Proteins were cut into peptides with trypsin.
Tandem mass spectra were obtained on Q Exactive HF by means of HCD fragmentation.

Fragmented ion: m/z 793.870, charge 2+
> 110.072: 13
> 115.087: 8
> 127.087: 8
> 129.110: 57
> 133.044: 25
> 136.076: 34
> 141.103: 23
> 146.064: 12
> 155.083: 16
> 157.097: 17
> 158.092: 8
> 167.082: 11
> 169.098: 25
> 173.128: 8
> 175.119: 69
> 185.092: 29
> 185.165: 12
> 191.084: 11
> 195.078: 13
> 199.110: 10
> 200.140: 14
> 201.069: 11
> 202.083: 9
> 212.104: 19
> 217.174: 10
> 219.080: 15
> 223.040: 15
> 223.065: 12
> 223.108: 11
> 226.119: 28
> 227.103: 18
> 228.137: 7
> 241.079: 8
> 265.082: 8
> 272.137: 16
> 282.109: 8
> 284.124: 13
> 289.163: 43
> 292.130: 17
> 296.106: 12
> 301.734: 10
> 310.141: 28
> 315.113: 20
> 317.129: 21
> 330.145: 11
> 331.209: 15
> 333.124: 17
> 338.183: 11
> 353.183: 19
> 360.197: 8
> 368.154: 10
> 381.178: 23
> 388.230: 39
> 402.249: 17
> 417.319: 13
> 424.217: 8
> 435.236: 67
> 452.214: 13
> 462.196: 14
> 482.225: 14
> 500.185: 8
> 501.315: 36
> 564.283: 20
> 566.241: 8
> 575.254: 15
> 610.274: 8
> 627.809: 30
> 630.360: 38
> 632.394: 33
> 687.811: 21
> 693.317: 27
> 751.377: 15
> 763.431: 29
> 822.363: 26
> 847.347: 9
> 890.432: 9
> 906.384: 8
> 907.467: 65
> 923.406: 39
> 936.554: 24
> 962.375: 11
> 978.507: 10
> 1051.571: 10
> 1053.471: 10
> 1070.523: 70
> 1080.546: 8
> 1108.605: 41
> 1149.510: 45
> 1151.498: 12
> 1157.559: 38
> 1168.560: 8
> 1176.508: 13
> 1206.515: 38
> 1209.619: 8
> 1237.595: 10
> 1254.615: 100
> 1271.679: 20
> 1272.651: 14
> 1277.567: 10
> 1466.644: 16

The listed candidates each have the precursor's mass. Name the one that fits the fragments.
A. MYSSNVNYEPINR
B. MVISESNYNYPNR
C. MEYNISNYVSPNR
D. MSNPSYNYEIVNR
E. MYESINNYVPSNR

Answer: D
A count of matched b and y ions gives 3 for A, 2 for B, 2 for C, 12 for D and 2 for E.

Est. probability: 0.99
Marked peaks: 175.119 = y1, 289.163 = y2, 388.230 = y3, 501.315 = y4, 630.360 = y5, 907.467 = y7, 1070.523 = y8, 1157.559 = y9, 1254.615 = y10, 627.809 = y10++, 219.080 = b2, 333.124 = b3, 158.092 = y1-NH3, 272.137 = y2-NH3, 890.432 = y7-NH3, 1237.595 = y10-NH3, 201.069 = b2-H2O, 315.113 = b3-H2O, 500.185 = b5-NH3, 191.084 = a2, 462.196 = internal NPSY, 136.076 = Y immonium